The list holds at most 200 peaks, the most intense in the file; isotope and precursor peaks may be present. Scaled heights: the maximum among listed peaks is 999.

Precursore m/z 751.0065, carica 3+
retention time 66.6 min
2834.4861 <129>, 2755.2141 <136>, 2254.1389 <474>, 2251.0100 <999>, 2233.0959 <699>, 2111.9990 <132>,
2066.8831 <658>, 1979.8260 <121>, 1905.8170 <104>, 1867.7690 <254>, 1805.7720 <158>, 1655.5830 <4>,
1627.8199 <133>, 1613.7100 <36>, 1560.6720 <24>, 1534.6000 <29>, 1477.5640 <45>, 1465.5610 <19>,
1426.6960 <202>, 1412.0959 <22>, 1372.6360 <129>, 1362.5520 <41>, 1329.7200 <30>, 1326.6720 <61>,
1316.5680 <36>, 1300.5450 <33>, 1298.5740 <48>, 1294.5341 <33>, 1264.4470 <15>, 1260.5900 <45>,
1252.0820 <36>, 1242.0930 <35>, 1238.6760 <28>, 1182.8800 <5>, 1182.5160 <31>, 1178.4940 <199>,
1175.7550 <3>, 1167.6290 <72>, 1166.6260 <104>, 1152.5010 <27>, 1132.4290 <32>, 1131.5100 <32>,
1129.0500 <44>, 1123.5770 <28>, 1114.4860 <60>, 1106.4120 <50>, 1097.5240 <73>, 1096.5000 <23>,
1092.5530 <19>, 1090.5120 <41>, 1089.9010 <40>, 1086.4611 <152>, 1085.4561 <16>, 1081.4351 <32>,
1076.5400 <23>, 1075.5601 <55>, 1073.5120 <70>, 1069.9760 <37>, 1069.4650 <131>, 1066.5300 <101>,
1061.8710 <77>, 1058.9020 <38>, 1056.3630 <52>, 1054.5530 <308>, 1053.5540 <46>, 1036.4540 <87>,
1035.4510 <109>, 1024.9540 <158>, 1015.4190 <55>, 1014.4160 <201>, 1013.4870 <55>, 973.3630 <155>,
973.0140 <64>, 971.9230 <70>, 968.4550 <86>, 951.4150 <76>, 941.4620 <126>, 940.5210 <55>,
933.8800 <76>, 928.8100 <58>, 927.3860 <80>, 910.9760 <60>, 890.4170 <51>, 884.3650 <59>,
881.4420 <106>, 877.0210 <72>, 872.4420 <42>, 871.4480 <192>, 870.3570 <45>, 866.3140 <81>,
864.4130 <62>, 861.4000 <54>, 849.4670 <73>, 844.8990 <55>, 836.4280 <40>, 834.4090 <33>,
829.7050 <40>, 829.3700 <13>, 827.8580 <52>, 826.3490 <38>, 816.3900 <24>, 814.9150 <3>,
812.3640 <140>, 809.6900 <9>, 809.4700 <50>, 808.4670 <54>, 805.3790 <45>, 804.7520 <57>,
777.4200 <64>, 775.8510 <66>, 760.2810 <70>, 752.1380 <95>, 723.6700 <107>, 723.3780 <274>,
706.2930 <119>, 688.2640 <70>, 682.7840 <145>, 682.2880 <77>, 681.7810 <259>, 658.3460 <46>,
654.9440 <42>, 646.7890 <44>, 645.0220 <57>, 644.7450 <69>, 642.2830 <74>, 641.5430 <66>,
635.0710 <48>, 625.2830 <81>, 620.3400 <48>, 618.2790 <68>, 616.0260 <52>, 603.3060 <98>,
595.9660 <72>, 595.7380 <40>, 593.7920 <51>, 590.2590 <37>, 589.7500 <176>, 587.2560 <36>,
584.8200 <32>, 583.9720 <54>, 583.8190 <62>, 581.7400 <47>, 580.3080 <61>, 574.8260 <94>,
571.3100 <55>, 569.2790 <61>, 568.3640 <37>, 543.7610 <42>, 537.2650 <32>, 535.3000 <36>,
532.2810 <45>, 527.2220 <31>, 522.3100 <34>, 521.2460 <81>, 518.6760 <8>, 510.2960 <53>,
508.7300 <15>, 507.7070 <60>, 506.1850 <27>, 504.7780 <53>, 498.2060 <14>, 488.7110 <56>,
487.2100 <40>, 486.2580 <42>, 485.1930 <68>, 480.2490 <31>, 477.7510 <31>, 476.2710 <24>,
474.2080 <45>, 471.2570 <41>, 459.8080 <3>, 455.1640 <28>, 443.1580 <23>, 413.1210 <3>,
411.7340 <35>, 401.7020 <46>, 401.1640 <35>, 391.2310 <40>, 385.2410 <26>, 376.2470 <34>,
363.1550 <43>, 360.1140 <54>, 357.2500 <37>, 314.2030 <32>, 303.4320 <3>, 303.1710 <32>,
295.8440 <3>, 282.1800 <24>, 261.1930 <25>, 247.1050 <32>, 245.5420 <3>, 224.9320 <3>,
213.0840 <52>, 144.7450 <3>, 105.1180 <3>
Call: LASIDEKNW(ox)PSDEM(ox)PDFPK (0.40); else none of these (0.60)
Observed mass: 2249.998 Da
Fragment matches: b4 385.24; y3 391.23; y8-H2O++ 488.71; b9++ 537.27; y10++ 589.75; y5 603.31; y11-H2O++ 681.78; y11-H2O++ isotope 682.29; b8 871.45; y15++ 933.88; y17-H2O++ 1024.95; y18++ 1069.47; y18++ isotope 1069.98; b9 1073.51; y9 1081.44; y10 1178.49; y11-CH4SO 1316.57; y11-H2O 1362.55; b12 1372.64; y12-NH3 1477.56; y16 1979.83; y17 2066.88; prec 2251.01

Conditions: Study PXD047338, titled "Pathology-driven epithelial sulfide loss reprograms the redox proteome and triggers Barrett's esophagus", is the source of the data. The sample derives from Homo sapiens. Sample conditions: material: esophageal biopsy. The protein sample was treated with trypsin for digestion. Instrument used: timsTOF Pro 2.